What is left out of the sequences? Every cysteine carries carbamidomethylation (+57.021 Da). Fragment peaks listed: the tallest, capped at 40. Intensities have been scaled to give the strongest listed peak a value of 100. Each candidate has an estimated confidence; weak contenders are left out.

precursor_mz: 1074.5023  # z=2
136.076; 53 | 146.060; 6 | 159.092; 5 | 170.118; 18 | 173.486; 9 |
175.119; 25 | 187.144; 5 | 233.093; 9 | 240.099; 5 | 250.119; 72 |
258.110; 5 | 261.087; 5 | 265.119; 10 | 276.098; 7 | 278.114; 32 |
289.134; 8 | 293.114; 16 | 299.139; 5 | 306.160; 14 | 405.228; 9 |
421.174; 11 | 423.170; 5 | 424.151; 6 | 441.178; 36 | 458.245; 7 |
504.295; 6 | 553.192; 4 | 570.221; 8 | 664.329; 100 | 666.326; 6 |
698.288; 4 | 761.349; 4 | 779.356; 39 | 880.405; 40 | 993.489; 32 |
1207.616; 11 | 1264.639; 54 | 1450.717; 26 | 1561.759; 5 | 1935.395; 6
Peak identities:
- 136.076: immonium Y
- 159.092: immonium W
- 175.119: y1
- 240.099: internal-EQ-H2O
- 250.119: a2
- 258.110: internal-EQ
- 261.087: b2-NH3
- 265.119: internal-YE-CO
- 278.114: b2
- 289.134: y2-NH3
- 293.114: internal-YE
- 306.160: y2
- 405.228: y3
- 421.174: internal-YEQ
- 423.170: b3-H2O
- 424.151: b3-NH3
- 441.178: b3
- 504.295: y4
- 553.192: b4-NH3
- 570.221: b4
- 664.329: y5
- 761.349: y6-H2O
- 779.356: y6
- 880.405: y7
- 993.489: y8
- 1207.616: y9
- 1264.639: y10
- 1450.717: y11
- 1561.759: y12-NH3
Proposed sequence: NYYEQWGK(+86.04)LTDCVVMR
How sure: probable
Runners-up: -
Modifications: hydroxyisobutyrylation on K8
Formula: C95H142N24O29S2
Calculated monoisotopic mass: 2146.9816 Da
Precursor error: +3.9 ppm
Share of listed intensity explained: 89%
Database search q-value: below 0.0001
Protein's organism: Mus musculus
Neutral mass: 2146.990 Da
Order taken from the database: N1-Y2

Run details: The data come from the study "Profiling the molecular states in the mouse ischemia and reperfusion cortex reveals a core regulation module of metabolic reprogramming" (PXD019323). The sample was obtained from Mus musculus. The proteins had been digested by trypsin. Spectra were acquired by HCD fragmentation; the instrument was Q Exactive Plus.